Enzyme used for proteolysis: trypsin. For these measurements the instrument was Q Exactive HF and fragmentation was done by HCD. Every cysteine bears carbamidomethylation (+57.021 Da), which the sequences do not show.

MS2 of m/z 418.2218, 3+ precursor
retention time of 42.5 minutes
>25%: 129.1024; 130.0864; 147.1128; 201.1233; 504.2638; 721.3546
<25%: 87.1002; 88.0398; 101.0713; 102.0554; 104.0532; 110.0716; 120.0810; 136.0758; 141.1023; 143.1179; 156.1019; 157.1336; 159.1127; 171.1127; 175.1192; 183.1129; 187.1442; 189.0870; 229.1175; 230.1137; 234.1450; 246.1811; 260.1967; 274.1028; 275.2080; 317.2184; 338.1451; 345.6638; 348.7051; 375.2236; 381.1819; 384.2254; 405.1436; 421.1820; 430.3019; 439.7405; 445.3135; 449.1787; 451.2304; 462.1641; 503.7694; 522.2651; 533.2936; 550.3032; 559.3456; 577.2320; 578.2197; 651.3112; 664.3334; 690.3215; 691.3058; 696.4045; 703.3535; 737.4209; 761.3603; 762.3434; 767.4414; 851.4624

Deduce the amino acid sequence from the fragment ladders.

Since the precursor at m/z 418.2218 has charge 3+, its neutral mass is 1251.644 Da.

y series (read from the C-terminus; start 19.018, water plus a proton):
y1 147.1128: +128.0950 = K
y2 246.1811: +99.0683 = V
y3 317.2184: +71.0373 = A
y4 430.3019: +113.0835 = L/I
y5 559.3456: +129.0437 = E
y6 696.4045: +137.0589 = H
y7 767.4414: +71.0369 = A
From: last y ion; to: whole peptide (MH+); difference: 485.21 = residues left unassigned

Partial sequence: [485.21 Da]AHELAVK. Read L as L or I.

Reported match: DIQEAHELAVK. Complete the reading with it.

Gap 485.21 -> DIQE (485.212)
Calculated mass 1251.646 Da; observed 1251.644 Da.

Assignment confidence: confident, 99%
Peaks accounted for: 88.04 [a1+] | 101.07 [Imm-Q] | 102.06 [Imm-E] | 110.07 [Imm-H] | 129.10 [y1-H2O+] | 130.09 [y1-NH3+] | 143.12 [int(AV-CO)] | 147.11 [y1+] | 159.11 [y3++] | 171.11 [int(AV)] | 201.12 [a2+] | 229.12 [b2+] | 246.18 [y2+] | 317.22 [y3+] | 338.15 [int(EAH)] | 348.71 [y6++] | 384.23 [y7++] | 430.30 [y4+] | 439.74 [y8-H2O++] | 451.23 [int(AHEL)] | 503.77 [y9-H2O++] | 504.26 [y9-NH3++] | 559.35 [y5+] | 696.40 [y6+] | 767.44 [y7+]